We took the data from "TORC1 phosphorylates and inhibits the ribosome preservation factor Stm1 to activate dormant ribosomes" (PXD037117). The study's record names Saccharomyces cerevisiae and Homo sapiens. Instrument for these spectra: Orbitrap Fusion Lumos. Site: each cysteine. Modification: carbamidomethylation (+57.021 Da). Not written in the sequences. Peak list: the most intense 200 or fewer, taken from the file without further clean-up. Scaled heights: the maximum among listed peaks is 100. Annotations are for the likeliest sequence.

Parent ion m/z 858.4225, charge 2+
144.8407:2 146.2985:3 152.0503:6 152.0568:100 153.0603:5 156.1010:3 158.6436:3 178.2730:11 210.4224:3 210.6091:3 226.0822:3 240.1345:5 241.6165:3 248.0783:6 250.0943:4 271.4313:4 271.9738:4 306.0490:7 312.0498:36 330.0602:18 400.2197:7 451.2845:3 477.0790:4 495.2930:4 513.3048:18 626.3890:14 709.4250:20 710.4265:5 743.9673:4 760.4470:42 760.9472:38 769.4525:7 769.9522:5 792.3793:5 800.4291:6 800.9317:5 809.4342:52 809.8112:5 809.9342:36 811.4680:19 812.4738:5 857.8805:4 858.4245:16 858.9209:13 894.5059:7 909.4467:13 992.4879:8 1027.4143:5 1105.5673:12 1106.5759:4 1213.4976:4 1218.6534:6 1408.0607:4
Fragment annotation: no assignments
Candidates, best first: no confident match